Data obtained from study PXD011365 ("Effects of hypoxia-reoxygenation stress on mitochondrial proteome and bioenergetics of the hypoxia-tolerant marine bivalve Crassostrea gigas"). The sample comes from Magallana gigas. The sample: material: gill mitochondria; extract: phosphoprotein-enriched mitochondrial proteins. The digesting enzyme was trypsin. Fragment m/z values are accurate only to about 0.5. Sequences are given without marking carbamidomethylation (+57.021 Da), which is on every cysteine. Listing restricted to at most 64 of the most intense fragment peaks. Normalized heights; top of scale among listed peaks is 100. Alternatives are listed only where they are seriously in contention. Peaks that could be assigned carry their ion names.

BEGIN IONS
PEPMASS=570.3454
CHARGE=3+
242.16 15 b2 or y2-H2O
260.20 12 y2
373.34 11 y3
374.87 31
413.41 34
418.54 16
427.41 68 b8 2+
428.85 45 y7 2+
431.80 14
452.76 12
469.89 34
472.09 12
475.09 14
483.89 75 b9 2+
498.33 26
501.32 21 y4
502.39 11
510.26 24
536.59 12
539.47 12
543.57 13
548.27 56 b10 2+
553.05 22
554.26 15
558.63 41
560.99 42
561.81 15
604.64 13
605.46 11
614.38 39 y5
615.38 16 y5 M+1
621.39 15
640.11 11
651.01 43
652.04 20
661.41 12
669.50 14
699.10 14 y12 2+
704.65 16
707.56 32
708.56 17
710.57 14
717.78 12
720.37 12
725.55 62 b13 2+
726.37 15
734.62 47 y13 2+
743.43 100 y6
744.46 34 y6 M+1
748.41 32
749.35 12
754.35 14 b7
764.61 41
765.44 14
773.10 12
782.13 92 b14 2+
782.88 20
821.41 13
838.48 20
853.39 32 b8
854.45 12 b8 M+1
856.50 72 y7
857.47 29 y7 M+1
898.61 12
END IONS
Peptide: LKAPTENVLEIQLIK
Assignment confidence: 99%
Other possibilities: -
Modifications: none
Precursor mass error: +0.5 ppm
Explained intensity: 51%
Cleavages seen: 10 of 14
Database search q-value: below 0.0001
Neutral mass: 1708.014 Da
Order taken from the database: L1-K2, P4-N7